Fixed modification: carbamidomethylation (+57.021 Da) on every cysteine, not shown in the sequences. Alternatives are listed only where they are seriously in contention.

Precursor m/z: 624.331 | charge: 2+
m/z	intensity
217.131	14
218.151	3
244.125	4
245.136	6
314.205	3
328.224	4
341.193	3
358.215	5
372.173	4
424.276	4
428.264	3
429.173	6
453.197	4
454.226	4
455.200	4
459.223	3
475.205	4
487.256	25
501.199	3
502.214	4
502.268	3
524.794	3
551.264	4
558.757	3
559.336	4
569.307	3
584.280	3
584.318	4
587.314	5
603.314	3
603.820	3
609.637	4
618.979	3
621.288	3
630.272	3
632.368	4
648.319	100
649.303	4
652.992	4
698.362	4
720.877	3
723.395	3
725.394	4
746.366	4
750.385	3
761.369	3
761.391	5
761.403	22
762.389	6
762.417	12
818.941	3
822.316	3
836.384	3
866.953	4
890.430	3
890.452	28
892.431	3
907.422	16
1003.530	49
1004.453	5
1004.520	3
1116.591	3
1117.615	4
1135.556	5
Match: MLIEIPSTTDK - very strong, 99%
Chemical formula: C54H94N12O19S; Cleavages seen: 5 of 10; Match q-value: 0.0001; Order taken from the database: M1-L2, S7-K11
Annotation: 358.215 -> b3, 487.256 -> b4, 502.214 -> internal PSTTD, 502.268 -> y9(2+), 551.264 -> y5, 648.319 -> y6, 761.403 -> y7, 890.452 -> y8, 1003.530 -> y9

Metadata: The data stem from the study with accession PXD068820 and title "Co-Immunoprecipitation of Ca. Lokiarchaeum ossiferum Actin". The sample comes from Candidatus Lokiarchaeum ossiferum. Proteins were cut into peptides with trypsin. Analysis was carried out on timsTOF HT.